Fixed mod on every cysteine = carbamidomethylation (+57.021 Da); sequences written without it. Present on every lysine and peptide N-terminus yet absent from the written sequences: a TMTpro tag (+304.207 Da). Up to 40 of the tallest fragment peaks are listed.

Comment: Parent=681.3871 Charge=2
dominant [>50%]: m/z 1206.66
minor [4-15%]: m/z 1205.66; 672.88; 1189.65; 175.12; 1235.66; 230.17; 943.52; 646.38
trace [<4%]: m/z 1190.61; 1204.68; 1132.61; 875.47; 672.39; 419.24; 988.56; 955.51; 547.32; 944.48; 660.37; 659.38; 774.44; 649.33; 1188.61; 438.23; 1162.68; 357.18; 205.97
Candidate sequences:
  NGAVQTIAQR (99%)
PTMs: only the fixed ones
Explained intensity: 17%
Organism: Homo sapiens
Fragment assignments:
- 175.12: y1
- 357.18: y3-NH3
- 547.32: b3
- 646.38: b4
- 672.88: p-NH3++
- 774.44: b5
- 943.52: y9
- 988.56: b7

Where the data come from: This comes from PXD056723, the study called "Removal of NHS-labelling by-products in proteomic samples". The study covers Homo sapiens and Bos taurus. Sample conditions: strain: Expi293; material: cell line tryptic peptides; treatment: Tris quench. Protease: trypsin. Data were collected with HCD fragmentation on Orbitrap Ascend.